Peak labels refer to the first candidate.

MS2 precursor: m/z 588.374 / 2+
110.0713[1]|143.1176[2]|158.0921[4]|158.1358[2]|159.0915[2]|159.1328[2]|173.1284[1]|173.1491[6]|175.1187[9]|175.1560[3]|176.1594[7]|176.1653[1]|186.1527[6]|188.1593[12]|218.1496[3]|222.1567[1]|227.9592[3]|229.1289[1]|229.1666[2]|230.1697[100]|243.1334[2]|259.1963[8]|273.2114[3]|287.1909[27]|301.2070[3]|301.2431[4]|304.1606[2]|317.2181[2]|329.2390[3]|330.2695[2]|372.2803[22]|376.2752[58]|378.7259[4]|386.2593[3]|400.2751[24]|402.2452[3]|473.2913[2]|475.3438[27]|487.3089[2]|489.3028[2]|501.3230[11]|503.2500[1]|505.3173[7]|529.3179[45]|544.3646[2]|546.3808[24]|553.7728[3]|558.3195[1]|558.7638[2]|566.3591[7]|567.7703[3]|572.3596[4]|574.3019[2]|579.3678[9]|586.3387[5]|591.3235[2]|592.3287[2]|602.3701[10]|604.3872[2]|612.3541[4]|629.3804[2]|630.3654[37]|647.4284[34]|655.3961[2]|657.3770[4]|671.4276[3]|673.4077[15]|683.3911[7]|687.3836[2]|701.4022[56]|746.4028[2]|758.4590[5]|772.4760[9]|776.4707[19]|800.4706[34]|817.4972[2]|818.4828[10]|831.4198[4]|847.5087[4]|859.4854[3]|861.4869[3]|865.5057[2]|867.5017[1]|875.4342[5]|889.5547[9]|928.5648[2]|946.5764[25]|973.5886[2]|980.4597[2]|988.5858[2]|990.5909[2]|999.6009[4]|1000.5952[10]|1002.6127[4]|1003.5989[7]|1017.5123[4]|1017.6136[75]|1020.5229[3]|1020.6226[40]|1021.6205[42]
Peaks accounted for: 376.28 y1; 475.34 y2; 546.38 y3; 647.43 y4; 776.47 y5; 889.55 y6; 287.19 b1; 400.28 b2; 529.32 b3; 630.37 b4; 701.40 b5; 800.47 b6; 758.46 y5-H2O; 612.35 b4-H2O; 683.39 b5-H2O; 259.20 a1; 372.28 a2; 501.32 a3; 602.37 a4; 673.41 a5; 772.48 a6; 579.37 parent-H2O 2+; 243.13 int. LE; 230.17 intact tag
Interpretation: [TMT6plex]-GLETAVK[TMT6plex], 98%
PTMs: a TMT 6/10/11-plex tag on the N-terminus and a TMT 6/10/11-plex tag on K7 | Formula: C47[13C]8H96N10[15N]2O15 | Explained intensity: 59% | Bonds covered: 6 of 6 | From protein: Trifunctional enzyme subunit alpha, mitochondrial (Mtpalpha, Q9V397) | Residues whose order the peaks leave open: none

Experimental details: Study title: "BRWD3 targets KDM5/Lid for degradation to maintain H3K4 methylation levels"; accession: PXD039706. The sample was taken from Drosophila melanogaster. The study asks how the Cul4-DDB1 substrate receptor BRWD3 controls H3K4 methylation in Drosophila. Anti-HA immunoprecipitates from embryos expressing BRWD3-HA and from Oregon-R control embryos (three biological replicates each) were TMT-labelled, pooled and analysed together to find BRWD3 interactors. Experimental condition: material: embryos; time: 18-24 h after egg laying; extract: anti-HA immunoprecipitation; mixed conditions: BRWD3-HA IP and Oregon-R control IP, 3 replicates each. Protease used: trypsin. Spectra were recorded on Orbitrap Fusion using HCD fragmentation.